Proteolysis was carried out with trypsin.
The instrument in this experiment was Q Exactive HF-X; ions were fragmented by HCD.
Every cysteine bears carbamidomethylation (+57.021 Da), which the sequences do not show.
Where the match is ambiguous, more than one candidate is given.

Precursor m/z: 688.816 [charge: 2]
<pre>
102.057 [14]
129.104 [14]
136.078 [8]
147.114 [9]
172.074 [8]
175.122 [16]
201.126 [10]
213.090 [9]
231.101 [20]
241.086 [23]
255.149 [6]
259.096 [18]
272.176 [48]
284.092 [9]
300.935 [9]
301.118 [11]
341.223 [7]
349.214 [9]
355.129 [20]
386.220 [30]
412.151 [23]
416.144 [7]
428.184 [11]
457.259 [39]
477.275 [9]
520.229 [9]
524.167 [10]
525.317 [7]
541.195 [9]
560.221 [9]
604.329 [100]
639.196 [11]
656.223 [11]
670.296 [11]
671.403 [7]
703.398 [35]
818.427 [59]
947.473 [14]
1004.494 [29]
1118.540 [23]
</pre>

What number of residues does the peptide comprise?
12 amino acid residues.

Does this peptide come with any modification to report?
No, none to report.

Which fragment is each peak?
102.057 is a1 | 172.074 is internal NG | 175.122 is y1 | 231.101 is a2 | 241.086 is b2-H2O | 255.149 is y2-NH3 | 259.096 is b2 | 272.176 is y2 | 301.118 is internal ENG | 355.129 is b3-H2O | 386.220 is y3 | 412.151 is b4-H2O | 416.144 is internal NGED | 457.259 is y4 | 541.195 is b5-H2O | 604.329 is y5 | 656.223 is b6-H2O | 703.398 is y6 | 818.427 is y7 | 947.473 is y8 | 1004.494 is y9 | 1118.540 is y10

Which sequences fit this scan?
EENGEDVFANPR (very high)

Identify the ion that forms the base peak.
m/z 604.329 represents y5, namely the last 5 residues (FANPR), charge 1+.